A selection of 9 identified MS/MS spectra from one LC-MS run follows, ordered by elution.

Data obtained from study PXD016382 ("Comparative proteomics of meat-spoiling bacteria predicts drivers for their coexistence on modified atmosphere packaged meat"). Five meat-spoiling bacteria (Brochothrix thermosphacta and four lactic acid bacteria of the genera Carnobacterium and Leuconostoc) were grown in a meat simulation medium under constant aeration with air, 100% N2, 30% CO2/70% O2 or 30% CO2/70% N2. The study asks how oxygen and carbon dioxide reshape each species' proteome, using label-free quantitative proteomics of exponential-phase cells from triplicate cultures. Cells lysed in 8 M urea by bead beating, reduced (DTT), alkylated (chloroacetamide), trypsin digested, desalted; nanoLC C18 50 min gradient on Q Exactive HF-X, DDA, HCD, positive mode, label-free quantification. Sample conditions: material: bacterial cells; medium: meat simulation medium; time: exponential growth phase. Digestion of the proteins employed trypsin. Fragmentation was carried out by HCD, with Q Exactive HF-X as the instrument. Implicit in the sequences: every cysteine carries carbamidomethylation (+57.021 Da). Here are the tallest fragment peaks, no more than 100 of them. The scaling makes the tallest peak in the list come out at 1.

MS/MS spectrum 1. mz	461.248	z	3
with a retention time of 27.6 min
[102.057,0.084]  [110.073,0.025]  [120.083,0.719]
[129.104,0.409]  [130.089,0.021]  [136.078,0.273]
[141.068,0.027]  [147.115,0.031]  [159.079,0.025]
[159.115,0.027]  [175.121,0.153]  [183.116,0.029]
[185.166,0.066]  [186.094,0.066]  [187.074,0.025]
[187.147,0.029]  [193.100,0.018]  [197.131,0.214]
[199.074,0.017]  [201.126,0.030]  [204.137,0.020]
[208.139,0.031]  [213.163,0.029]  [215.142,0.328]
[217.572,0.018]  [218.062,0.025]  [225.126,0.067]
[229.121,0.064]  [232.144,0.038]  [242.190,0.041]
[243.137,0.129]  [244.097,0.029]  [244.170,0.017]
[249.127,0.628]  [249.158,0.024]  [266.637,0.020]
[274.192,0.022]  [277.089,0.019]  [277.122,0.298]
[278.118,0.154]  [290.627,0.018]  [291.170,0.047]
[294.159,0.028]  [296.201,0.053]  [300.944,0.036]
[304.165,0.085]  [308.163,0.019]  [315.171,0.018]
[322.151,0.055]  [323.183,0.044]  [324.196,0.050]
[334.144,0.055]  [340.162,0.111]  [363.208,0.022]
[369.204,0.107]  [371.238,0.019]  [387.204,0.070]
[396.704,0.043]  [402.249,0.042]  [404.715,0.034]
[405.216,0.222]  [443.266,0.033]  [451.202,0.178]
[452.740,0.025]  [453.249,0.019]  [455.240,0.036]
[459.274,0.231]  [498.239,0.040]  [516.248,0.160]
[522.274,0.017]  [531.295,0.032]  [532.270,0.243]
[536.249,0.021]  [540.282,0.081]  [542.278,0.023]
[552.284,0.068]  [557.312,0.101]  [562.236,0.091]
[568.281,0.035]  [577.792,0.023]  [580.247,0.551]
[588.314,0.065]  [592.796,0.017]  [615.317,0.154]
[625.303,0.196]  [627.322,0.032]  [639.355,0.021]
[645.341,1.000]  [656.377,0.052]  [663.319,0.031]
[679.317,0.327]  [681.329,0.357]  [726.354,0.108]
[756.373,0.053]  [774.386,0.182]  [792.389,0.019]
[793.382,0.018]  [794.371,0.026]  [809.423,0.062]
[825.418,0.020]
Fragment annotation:
mz,ion
147.115,y1 +K
204.137,y2 +G
291.170,y3 +S
405.216,y4 +N
568.281,y5 +Y
625.303,y6 +G
726.354,y7 +T
825.418,y8 +V
627.322,y12^2+
443.266,b4
557.312,b5 +N
656.377,b6 +V
129.104,y1-H2O
130.089,y1-NH3
387.204,y4-H2O
540.282,b5-NH3
639.355,b6-NH3
455.240,p-H2O^3+
136.078,Y immonium
Ranking:
1. KNTVNVTGYNSGK, 0.90
Mods: none
Intensity explained: 18%
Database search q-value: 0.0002
Protein: Ribonuclease HIII (rnhC, A0AAW9K1T3)
Measured neutral mass: 1380.722 Da
Apparently also in the isolation window: FEGEGGAVR (2+), giving y1 175.121, y2 274.192, b2 277.122, b3 334.144, y4 402.249, y5 459.274, y6 588.314, y7 645.341, y8 774.386

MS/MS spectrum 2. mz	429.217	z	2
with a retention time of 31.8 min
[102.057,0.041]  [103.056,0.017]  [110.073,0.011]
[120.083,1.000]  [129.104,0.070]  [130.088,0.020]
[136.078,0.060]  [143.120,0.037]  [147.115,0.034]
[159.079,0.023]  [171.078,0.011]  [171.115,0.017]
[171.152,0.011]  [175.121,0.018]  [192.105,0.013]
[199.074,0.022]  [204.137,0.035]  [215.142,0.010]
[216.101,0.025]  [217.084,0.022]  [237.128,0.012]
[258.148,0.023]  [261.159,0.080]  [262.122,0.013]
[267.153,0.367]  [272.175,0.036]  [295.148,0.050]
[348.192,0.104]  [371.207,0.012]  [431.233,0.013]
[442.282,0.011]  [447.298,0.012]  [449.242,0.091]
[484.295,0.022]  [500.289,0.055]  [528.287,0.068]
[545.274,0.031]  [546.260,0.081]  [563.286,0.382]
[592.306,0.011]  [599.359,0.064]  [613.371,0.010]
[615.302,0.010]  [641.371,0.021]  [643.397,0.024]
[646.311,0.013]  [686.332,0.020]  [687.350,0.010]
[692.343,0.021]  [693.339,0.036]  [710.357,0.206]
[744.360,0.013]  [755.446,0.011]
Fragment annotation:
mz,ion
147.115,y1 +K
204.137,y2 +G
261.159,y3 +G
348.192,y4 +S
449.242,y5 +T
563.286,y6 +N
710.357,y7 +F
295.148,b2 +FF
129.104,y1-H2O
130.088,y1-NH3
431.233,y5-H2O
545.274,y6-H2O
546.260,y6-NH3
692.343,y7-H2O
267.153,a2
216.101,internal NT
262.122,internal FN
120.083,F immonium
Ranking:
1. FFNTSGGK, 0.99
Mods: none
Intensity explained: 76%
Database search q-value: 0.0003
Measured neutral mass: 856.419 Da
Apparently also in the isolation window: TGVVVEPR (2+), giving b2 159.079, y1 175.121, b3 258.148, y2 272.175, y4 500.289, y5 599.359, y7 755.446

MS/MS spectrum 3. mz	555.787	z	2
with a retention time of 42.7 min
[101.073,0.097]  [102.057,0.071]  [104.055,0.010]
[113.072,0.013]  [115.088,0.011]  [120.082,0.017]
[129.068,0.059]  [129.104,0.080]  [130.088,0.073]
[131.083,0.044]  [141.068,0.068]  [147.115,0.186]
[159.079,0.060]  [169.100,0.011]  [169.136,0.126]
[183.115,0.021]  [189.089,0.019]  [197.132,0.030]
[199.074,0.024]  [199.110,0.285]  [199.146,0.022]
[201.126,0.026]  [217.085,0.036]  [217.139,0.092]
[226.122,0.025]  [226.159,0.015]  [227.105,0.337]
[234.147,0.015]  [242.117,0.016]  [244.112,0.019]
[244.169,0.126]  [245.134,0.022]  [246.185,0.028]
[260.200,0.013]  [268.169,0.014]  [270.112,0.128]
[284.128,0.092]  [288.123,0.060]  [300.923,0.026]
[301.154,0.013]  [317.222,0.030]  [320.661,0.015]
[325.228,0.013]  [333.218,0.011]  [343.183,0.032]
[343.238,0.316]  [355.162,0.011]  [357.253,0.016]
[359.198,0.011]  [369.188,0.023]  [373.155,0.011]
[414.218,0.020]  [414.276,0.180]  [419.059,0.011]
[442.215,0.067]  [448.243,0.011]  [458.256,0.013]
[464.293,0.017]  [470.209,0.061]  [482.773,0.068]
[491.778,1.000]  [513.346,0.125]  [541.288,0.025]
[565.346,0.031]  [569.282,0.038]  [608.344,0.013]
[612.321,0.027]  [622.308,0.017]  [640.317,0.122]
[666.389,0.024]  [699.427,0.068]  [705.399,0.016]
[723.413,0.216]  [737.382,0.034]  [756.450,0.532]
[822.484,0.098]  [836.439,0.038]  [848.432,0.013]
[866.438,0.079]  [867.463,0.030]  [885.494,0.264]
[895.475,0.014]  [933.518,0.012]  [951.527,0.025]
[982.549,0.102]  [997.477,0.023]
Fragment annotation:
mz,ion
147.115,y1 +K
234.147,y2 +S
333.218,y3 +V
608.344,y5 +FQ
737.382,y6 +E
866.438,y7 +E
997.477,y8 +M
245.134,b2 +LM
129.104,y1-H2O
130.088,y1-NH3
848.432,y7-H2O
217.139,a2
101.073,Q immonium
102.057,E immonium
104.055,M immonium
120.082,F immonium
Ranking:
1. LMEEFQVSK, 0.90
Mods: none
Intensity explained: 13%
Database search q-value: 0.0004
Protein: DeoR/GlpR family DNA-binding transcription regulator (RAK27_07135, A0AAW9JP69)
Measured neutral mass: 1109.559 Da
Apparently also in the isolation window: GAPEGWVAPVK (2+), giving b2 129.068, b3 226.122, y2 246.185, y3 343.238, b4 355.162, y4 414.276, y5 513.346, y6 699.427, y7 756.450, y8 885.494, y9 982.549

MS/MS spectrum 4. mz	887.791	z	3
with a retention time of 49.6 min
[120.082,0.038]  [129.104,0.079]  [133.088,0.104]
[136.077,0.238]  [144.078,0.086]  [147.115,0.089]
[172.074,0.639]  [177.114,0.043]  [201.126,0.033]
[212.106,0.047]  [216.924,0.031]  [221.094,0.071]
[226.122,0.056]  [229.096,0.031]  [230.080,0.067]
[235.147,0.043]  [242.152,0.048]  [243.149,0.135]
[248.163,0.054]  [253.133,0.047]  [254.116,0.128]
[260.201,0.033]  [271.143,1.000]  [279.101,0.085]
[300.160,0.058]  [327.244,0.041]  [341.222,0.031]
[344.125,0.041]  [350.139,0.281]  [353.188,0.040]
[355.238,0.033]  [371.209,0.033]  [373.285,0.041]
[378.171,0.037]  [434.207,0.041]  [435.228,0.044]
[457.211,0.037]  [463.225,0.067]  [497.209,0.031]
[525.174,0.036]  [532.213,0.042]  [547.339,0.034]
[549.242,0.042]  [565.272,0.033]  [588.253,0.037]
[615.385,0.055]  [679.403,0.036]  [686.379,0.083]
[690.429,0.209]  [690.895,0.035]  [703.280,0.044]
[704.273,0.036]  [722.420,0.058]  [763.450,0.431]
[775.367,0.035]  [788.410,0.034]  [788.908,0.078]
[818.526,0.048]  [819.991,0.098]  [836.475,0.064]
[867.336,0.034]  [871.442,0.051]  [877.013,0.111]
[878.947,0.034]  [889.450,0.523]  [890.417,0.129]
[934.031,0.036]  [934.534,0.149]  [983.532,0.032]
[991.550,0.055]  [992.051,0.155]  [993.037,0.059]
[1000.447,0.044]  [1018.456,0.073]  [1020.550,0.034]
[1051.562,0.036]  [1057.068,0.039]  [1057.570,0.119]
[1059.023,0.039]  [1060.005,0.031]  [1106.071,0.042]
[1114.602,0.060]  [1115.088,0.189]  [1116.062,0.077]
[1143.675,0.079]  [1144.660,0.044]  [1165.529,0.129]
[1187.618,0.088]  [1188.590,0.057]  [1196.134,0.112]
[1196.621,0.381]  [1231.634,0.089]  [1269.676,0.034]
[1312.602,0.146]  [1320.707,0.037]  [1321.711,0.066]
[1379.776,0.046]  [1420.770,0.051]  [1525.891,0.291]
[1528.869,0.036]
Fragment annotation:
mz,ion
147.115,y1 +K
260.201,y2 +I
373.285,y3 +L
690.429,y6 +PGY
818.526,y7 +K
1143.675,y10 +TSH
679.403,y12^2+ +TI
1525.891,y14 +PA
763.450,y14^2+
819.991,y15^2+ +I
877.013,y16^2+ +N
934.031,y17^2+ +N
991.550,y18^2+ +D
1057.068,y19^2+ +M
172.074,b2 +NG
271.143,b3 +V
434.207,b4 +Y
549.242,b5 +D
129.104,y1-H2O
1106.071,y20-NH3^2+
253.133,b3-H2O
254.116,b3-NH3
532.213,b5-NH3
144.078,a2
243.149,a3
229.096,internal NN
230.080,internal DN
279.101,internal YD
344.125,internal DNN
378.171,internal VYD
457.211,internal DNNI
525.174,internal YDMD
136.077,Y immonium
Ranking:
1. NGVYDMDNNIPATITSHKPGYLIK, 0.99
Mods: none
Intensity explained: 47%
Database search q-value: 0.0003
Protein: Formate acetyltransferase (pflB, A0AAW9KBM5)
Measured neutral mass: 2660.351 Da
Apparently also in the isolation window: YGEIFFEPEYEHSK (2+), giving b2 221.094, b3 350.139, y3 371.209, b4 463.225, y8 1018.456, y9 1165.529, y10 1312.602

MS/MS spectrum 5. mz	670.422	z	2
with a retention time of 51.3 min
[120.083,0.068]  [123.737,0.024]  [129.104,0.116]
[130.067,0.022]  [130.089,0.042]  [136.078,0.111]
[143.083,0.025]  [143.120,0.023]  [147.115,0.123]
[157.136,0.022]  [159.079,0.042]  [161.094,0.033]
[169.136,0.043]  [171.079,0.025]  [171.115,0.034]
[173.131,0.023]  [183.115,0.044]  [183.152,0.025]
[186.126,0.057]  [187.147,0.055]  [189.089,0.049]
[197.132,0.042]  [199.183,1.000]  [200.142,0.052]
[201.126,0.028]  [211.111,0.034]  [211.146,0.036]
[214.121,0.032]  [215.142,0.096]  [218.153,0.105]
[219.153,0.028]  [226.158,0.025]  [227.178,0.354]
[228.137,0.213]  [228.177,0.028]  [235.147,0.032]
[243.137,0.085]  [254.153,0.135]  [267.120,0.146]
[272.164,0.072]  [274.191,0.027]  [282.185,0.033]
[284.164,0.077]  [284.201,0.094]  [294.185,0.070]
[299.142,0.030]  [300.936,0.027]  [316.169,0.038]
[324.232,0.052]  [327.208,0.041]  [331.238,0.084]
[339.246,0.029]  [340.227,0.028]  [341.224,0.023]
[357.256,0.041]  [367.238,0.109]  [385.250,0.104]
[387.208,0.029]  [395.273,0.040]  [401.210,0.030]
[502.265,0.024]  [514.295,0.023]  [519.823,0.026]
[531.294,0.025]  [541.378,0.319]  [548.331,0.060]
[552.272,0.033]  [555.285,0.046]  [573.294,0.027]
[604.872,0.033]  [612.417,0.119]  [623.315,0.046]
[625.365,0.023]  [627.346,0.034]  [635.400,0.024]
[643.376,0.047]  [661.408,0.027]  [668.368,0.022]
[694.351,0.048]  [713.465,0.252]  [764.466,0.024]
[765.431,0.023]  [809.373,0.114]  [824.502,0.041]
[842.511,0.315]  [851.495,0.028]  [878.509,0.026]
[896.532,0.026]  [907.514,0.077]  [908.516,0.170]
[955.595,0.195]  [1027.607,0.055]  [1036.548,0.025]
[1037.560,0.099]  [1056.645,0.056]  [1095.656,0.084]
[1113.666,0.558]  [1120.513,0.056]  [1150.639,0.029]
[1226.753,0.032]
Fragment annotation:
mz,ion
147.115,y1 +K
218.153,y2 +A
331.238,y3 +I
541.378,y5 +PI
612.417,y6 +A
713.465,y7 +T
842.511,y8 +E
955.595,y9 +L
1056.645,y10 +T
1113.666,y11 +G
1226.753,y12 +I
227.178,b2 +II
284.201,b3 +G
385.250,b4 +T
129.104,y1-H2O
130.089,y1-NH3
200.142,y2-H2O
201.126,y2-NH3
824.502,y8-H2O
519.823,y10-H2O^2+
1095.656,y11-H2O
548.331,y11-H2O^2+
604.872,y12-H2O^2+
367.238,b4-H2O
878.509,b9-H2O
199.183,a2
357.256,a4
143.120,internal IG-CO
159.079,internal GT
171.115,internal IG
183.152,internal PI-CO
187.147,internal TL-CO
197.132,internal TL-H2O
211.146,internal PI
215.142,internal TL
243.137,internal LE
254.153,internal IGT-H2O
272.164,internal IGT
282.185,internal API
324.232,internal PII
395.273,internal APII
401.210,internal GTLE
Ranking:
1. IIGTLETAPIIAK, 0.99
Mods: none
Intensity explained: 66%
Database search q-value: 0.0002
Measured neutral mass: 1338.829 Da

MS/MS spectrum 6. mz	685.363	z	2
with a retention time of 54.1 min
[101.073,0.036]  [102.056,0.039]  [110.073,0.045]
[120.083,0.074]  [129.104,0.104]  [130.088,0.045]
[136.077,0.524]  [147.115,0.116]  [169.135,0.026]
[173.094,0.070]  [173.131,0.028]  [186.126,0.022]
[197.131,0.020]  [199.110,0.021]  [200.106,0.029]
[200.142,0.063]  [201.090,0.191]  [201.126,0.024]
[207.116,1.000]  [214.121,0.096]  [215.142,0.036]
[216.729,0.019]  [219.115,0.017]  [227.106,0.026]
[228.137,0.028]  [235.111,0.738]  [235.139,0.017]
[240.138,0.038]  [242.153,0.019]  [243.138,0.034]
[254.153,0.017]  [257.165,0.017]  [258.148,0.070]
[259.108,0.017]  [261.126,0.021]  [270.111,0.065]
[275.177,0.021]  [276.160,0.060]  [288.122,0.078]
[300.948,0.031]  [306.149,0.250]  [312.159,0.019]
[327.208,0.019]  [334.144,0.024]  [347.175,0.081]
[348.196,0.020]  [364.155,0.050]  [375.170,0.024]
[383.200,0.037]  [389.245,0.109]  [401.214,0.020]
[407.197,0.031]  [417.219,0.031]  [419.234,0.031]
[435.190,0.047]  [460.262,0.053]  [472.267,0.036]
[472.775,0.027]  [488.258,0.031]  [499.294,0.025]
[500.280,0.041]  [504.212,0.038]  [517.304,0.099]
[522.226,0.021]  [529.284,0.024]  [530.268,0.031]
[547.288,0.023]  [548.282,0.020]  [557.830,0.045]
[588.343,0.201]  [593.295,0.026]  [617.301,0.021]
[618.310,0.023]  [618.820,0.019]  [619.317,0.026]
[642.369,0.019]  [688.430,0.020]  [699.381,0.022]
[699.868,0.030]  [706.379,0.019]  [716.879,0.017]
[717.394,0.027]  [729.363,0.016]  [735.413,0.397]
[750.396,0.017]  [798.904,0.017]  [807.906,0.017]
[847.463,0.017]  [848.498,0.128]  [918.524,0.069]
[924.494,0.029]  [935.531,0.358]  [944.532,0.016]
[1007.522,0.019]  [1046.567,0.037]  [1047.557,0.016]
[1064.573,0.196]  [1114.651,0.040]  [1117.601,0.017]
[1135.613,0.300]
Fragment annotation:
mz,ion
147.115,y1 +K
276.160,y2 +E
389.245,y3 +I
517.304,y4 +Q
588.343,y5 +A
735.413,y6 +F
848.498,y7 +I
935.531,y8 +S
1064.573,y9 +E
1135.613,y10 +A
235.111,b2 +AY
306.149,b3 +A
435.190,b4 +E
522.226,b5 +S
129.104,y1-H2O
130.088,y1-NH3
258.148,y2-H2O
499.294,y4-H2O
500.280,y4-NH3
1046.567,y9-H2O
1047.557,y9-NH3
1117.601,y10-H2O
504.212,b5-H2O
617.301,b6-H2O
207.116,a2
407.197,a4
173.094,internal AE-CO
173.131,internal SI-CO
200.106,internal AQ
201.090,internal AE
201.126,internal SI
215.142,internal IE-CO
219.115,internal FA
242.153,internal QI
243.138,internal IE
270.111,internal AES-H2O
288.122,internal AES
347.175,internal FAQ
348.196,internal SIF
364.155,internal YAE
419.234,internal SIFA
460.262,internal IFAQ
101.073,Q immonium
102.056,E immonium
120.083,F immonium
136.077,Y immonium
Ranking:
1. AYAESIFAQIEK, 0.99
Mods: none
Intensity explained: 80%
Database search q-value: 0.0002
Protein: YhgE/Pip domain-containing protein (RAK27_01965, A0AAW9K0X0)
Measured neutral mass: 1368.711 Da

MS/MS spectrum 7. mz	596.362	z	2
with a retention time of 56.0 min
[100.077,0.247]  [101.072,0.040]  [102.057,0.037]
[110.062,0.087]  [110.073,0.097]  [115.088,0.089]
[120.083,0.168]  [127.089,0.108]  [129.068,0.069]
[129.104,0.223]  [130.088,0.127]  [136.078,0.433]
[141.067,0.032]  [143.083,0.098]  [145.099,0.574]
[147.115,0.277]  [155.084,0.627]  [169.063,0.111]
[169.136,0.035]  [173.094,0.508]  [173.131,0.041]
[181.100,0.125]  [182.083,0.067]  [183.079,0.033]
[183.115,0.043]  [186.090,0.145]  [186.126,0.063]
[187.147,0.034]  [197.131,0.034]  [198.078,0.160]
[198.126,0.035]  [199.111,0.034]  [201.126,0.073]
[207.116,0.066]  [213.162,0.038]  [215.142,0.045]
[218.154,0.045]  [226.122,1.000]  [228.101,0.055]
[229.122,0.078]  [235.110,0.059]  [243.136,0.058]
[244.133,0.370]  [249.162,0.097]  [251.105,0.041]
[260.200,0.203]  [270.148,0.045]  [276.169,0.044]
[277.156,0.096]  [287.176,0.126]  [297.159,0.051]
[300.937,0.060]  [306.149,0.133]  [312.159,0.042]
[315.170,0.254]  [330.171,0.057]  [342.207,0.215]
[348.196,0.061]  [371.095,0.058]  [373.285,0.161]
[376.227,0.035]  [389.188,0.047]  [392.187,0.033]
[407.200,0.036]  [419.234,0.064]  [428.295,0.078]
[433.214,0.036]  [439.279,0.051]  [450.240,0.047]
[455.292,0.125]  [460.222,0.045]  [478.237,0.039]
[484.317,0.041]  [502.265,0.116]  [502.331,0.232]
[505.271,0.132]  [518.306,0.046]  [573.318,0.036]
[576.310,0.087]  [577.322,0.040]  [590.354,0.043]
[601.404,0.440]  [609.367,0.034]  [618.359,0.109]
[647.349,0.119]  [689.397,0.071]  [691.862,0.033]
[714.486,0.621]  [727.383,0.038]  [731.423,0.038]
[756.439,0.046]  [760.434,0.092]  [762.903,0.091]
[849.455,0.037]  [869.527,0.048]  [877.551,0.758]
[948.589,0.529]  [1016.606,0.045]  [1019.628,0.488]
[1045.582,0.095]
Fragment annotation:
mz,ion
147.115,y1 +K
260.200,y2 +I
373.285,y3 +I
502.331,y4 +E
601.404,y5 +V
714.486,y6 +L
877.551,y7 +Y
439.279,y7^2+
948.589,y8 +A
1019.628,y9 +A
173.094,b2 +AT
244.133,b3 +A
315.170,b4 +A
478.237,b5 +Y
129.104,y1-H2O
130.088,y1-NH3
484.317,y4-H2O
155.084,b2-H2O
226.122,b3-H2O
297.159,b4-H2O
460.222,b5-H2O
145.099,a2
287.176,a4
450.240,a5
115.088,internal AA-CO
143.083,internal AA
201.126,internal VE-CO
207.116,internal AY-CO
213.162,internal LV
215.142,internal EI-CO
229.122,internal VE
235.110,internal AY
243.136,internal EI
249.162,internal YL-CO
277.156,internal YL
306.149,internal AAY
342.207,internal LVE
348.196,internal AYL
376.227,internal YLV
407.200,internal TAAY
419.234,internal AAYL
455.292,internal LVEI
505.271,internal YLVE
102.057,E immonium
136.078,Y immonium
Ranking:
1. ATAAYLVEIIK, 0.99
Mods: none
Intensity explained: 73%
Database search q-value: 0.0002
Protein: Carbamate kinase (arcC, A0AAW9JQ06)
Measured neutral mass: 1190.709 Da

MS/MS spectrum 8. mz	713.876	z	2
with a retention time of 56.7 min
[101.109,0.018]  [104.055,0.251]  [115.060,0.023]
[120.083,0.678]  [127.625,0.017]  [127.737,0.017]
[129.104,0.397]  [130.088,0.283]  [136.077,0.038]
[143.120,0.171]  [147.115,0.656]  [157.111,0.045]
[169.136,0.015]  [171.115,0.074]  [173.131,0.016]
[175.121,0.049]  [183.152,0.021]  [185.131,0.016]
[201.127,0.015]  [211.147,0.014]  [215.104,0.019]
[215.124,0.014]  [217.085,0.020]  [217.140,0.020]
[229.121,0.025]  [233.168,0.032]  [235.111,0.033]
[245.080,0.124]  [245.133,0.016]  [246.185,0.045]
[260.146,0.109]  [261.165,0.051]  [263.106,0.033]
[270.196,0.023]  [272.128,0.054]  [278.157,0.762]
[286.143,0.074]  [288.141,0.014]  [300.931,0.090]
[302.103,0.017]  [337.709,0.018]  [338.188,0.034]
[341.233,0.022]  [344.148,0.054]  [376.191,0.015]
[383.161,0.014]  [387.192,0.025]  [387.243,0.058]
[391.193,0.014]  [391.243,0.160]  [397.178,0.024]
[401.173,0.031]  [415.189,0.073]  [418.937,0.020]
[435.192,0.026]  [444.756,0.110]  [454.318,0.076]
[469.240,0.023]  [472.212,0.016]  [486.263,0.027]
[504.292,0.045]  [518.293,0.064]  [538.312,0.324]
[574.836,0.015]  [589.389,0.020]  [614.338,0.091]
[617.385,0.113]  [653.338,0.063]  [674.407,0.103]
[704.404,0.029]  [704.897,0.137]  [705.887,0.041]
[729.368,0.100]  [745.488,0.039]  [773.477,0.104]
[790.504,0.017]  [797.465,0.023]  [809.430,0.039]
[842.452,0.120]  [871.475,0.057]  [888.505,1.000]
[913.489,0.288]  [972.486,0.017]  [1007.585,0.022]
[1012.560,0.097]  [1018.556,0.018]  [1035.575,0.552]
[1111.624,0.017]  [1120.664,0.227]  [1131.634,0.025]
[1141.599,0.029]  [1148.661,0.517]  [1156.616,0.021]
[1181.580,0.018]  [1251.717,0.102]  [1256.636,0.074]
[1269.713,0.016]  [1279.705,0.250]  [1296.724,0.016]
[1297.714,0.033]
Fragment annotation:
mz,ion
175.121,y1 +R
338.188,y2 +Y
614.338,y4 +YI
729.368,y5 +D
842.452,y6 +L
913.489,y7 +A
1012.560,y8 +V
1141.599,y9 +E
1256.636,y10 +D
171.115,b2 +GI
286.143,b3 +D
415.189,b4 +E
157.111,y1-H2O
397.178,b4-H2O
143.120,a2
387.192,a4
136.077,Y immonium
Ranking:
1. GIDEVALDYIYR, 0.90
Mods: none
Intensity explained: 14%
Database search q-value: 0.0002
Protein: Cysteine protease StiP family protein (RAK27_13165, A0AAW9JSV1)
Measured neutral mass: 1425.737 Da
Apparently also in the isolation window: RIALYGVDFLMK (2+), giving y1 147.115, b2 270.196, y2 278.157, b3 341.233, y3 391.243, b4 454.318, y4 538.312, b5 617.385, y5 653.338, b6 674.407, b7 773.477, y7 809.430, b8 888.505, b9 1035.575, b10 1148.661, y10 1156.616, y11 1269.713, b11 1279.705

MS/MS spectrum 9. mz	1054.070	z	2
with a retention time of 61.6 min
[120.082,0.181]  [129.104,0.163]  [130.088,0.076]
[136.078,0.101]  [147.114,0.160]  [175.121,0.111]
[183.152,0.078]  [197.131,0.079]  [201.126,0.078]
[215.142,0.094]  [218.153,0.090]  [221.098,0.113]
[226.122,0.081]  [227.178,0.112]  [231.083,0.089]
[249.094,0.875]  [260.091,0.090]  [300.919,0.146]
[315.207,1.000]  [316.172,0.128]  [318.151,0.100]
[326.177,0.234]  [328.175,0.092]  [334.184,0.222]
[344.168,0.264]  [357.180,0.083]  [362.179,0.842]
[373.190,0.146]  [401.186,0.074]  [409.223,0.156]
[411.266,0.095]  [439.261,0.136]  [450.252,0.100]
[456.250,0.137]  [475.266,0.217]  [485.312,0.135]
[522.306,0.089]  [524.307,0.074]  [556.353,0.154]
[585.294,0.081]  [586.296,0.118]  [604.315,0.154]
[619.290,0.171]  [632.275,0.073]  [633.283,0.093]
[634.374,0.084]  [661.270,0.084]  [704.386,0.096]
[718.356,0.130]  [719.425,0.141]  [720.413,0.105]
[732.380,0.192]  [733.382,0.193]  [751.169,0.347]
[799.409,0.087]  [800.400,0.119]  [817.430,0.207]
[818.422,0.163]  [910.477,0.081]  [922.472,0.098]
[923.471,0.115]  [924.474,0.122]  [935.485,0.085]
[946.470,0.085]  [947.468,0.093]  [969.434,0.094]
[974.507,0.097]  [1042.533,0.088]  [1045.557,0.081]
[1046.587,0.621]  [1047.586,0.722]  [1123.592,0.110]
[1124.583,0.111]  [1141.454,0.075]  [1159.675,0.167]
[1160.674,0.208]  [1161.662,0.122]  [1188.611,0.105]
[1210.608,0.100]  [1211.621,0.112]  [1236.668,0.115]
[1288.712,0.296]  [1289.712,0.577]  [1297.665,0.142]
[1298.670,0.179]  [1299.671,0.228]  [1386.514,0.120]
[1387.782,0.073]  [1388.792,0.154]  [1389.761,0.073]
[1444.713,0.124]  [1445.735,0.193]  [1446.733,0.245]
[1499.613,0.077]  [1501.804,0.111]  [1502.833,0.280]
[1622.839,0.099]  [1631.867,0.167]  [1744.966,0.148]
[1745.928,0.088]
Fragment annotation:
mz,ion
147.114,y1 +K
218.153,y2 +A
315.207,y3 +P
485.312,y5 +GI
1161.662,y11
1389.761,y13 +VE
1745.928,y16 +LEN
249.094,b2 +M(ox)T
362.179,b3 +I
475.266,b4 +L
604.315,b5 +E
718.356,b6 +N
817.430,b7 +V
946.470,b8 +E
129.104,y1-H2O
130.088,y1-NH3
201.126,y2-NH3
411.266,y4-NH3
231.083,b2-H2O
344.168,b3-H2O
586.296,b5-H2O
799.409,b7-H2O
800.400,b7-NH3
1042.533,b9-NH3
221.098,a2
334.184,a3
1045.557,p-NH3^2+
357.180,internal LEN
439.261,internal VELP
456.250,internal LENV
136.078,Y immonium
947.468,b8 isotope
Ranking:
1. M(ox)TILENVELPM(ox)VYGGIPAK, 0.90
Mods: oxidation on M1 and oxidation on M11
Intensity explained: 38%
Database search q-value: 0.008
Protein: ABC transporter ATP-binding protein (CKN69_05955, A0A4R9CIH6)
Measured neutral mass: 2106.125 Da